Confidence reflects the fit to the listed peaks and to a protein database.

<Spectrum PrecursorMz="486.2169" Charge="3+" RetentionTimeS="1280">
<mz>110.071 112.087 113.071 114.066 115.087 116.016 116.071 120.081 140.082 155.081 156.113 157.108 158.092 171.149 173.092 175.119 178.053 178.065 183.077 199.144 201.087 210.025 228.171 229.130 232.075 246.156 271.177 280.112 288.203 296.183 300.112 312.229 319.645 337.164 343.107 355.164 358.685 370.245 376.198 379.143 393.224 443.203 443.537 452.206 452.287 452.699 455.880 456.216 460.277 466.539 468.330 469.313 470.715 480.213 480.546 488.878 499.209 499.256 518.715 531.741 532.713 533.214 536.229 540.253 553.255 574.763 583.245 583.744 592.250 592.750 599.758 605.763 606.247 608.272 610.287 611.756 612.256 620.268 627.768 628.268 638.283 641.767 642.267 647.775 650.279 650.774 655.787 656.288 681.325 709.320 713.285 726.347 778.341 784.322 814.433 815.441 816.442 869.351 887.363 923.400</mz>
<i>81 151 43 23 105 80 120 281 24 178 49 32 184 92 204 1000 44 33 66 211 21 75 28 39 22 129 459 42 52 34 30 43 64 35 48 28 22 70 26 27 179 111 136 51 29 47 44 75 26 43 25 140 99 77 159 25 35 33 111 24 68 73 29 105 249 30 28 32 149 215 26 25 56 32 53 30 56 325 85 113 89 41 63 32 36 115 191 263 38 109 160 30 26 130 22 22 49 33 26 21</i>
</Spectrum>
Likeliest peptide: EAC(+57.02)RRAC(+57.02)C(+57.02)FAR 99%
Formula: C56H93N23O17S3
Error: +0.5 ppm
Intensity explained: 55%
Bonds covered: 9 of 10
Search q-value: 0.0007
Protein match: Sarcoplasmic/endoplasmic reticulum calcium ATPase 1 (Atp2a1, Q8R429)
Protein positions: 668-678
Measured neutral mass: 1455.629 Da
Order not shown by the fragments: C3-R4
Marked peaks: 175.119 y1 | 246.156 y2 | 393.224 y3 | 553.255 y4 | 713.285 y5 | 784.322 y6 | 470.715 y7²⁺ | 443.203 y10³⁺ | 201.087 b2 | 337.164 b5²⁺ | 452.699 b7²⁺ | 532.713 b8²⁺ | 606.247 b9²⁺ | 641.767 b10²⁺ | 157.108 y1-H2O | 158.092 y1-NH3 | 229.130 y2-NH3 | 376.198 y3-NH3 | 536.229 y4-NH3 | 923.400 y7-NH3 | 540.253 y8-NH3²⁺ | 620.268 y9-NH3²⁺ | 655.787 y10-NH3²⁺ | 183.077 b2-H2O | 343.107 b3-H2O | 499.209 b4-H2O | 656.288 b5-NH3 | 726.347 b6-H2O | 887.363 b7-NH3 | 173.092 a2 | 480.213 prec-H2O³⁺ | 480.546 prec-NH3³⁺ | 232.075 int. AC(+57.02) | 379.143 int. C(+57.02)FA | 112.087 imm(R-NH3) | 120.081 imm(F) | 443.537 y10³⁺ 13C | 533.214 b8²⁺ 13C | 642.267 b10²⁺ 13C

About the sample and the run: Species listed for the study: Acyrthosiphon pisum and Mus musculus. The study introduces SDC-ACE, an enrichment method for S-palmitoylated peptides based on their co-precipitation with sodium deoxycholate under acidic conditions. It is applied to mouse brain, to six mouse tissues compared by TMTpro labelling, and to brains of diabetic db/db mice versus wild type. Conditions of this sample: material: tissue membrane protein fraction (pooled TMT mix of six tissues); tmt channels: kidney, heart, brain, liver, brown adipose tissue, white adipose tissue (2 replicates each), tissue mixture; extract: SDC-ACE enriched de-palmitoylated peptides; method: TMTpro labelling, high pH RP fractionation, Orbitrap Exploris 480, HCD; fraction: high pH fraction 04. Cleaved with trypsin. The technique used to fragment the peptides was HCD.